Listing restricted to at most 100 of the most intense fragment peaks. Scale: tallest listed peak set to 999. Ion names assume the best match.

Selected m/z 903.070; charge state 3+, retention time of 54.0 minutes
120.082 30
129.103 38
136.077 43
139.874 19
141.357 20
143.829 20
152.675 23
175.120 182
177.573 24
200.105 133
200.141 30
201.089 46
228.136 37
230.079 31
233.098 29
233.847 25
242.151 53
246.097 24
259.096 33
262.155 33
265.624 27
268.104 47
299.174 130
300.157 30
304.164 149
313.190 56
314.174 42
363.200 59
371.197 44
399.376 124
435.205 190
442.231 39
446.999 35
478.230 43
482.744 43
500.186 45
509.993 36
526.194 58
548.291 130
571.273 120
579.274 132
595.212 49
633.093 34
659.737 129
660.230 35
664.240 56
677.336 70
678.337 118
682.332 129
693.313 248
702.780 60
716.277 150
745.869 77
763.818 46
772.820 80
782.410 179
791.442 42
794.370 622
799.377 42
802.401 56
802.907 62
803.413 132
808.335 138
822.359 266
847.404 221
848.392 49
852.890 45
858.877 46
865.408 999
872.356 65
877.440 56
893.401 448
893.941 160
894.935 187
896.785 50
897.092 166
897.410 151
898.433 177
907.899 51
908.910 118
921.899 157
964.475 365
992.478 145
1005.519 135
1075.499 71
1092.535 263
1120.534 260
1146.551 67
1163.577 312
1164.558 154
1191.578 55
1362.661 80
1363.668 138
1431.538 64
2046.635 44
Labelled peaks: 865.408 -> y(8), 794.370 -> y(7), 964.475 -> y(9), 1163.577 -> y(11), 1092.535 -> y(10), 693.313 -> y(6), 847.404 -> y(8)-H2O, 175.120 -> y(1), 921.899 -> b(16)(2+), 897.410 -> p-NH3(3+), 716.277 -> b(12)(2+), 808.335 -> b(14)(2+), 200.105 -> AQ internal, 579.274 -> y(5), 299.174 -> AQV internal, 659.737 -> b(11)(2+), 772.820 -> b(13)(2+), 1075.499 -> y(10)-NH3, 1146.551 -> y(11)-NH3, 872.356 -> b(15)(2+), 1431.538 -> b(12), 363.200 -> y(3), 313.190 -> LAQ internal, 848.392 -> y(8)-NH3, 268.104 -> a(2), 763.818 -> b(13)-H2O(2+), 482.744 -> y(9)(2+), 478.230 -> y(4), 228.136 -> QV internal, 262.155 -> y(2), 259.096 -> EE internal, 230.079 -> ND internal, 200.141 -> QV-CO internal, 233.098 -> TM internal
Proposed peptide: [Carbamyl]-N[Deamidated]HEESSETMNDLLAQVATNTDTSR
Certainty: uncertain, 55%
Runners-up: [Carbamyl]-NHEESSETMN[Deamidated]DLLAQVATNTDTSR (uncertain, 40%)
Same sequence; the site is what is uncertain.
Organism: Homo sapiens; Precursor neutral mass: 2706.188 Da

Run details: Sample organism: Homo sapiens. Proteolysis: trypsin. Method used for fragmentation: HCD.